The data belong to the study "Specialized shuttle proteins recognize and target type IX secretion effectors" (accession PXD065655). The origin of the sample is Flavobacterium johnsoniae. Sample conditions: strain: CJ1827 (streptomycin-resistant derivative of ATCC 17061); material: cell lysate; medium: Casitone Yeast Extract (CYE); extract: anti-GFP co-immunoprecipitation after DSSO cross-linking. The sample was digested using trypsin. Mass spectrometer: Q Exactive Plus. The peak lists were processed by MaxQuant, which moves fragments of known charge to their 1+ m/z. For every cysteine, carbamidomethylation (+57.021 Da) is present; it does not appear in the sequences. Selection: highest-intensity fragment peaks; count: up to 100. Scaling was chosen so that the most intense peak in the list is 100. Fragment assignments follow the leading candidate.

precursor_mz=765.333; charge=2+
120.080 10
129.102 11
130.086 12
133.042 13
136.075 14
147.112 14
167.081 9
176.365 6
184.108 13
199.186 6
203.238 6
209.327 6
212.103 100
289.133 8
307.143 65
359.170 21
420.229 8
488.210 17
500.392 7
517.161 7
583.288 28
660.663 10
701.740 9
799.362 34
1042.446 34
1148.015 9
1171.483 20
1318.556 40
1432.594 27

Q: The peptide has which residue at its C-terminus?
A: K = lysine.

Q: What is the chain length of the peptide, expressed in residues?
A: Its length is 12 residues.

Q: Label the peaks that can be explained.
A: 120.080 immonium F, 129.102 y1-H2O+, 130.086 y1-NH3+, 133.042 immonium C(cam), 136.075 immonium Y, 147.112 y1+, 184.108 a2+, 212.103 b2+, 289.133 y2-H2O+, 307.143 y2+, 359.170 b3+, 420.229 y3+, 488.210 b4+, 583.288 y4+, 799.362 y6+, 1042.446 y8+, 1171.483 y9+, 1318.556 y10+, 1432.594 y11+

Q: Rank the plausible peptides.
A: PNFENESEYLCK (confidence 99%)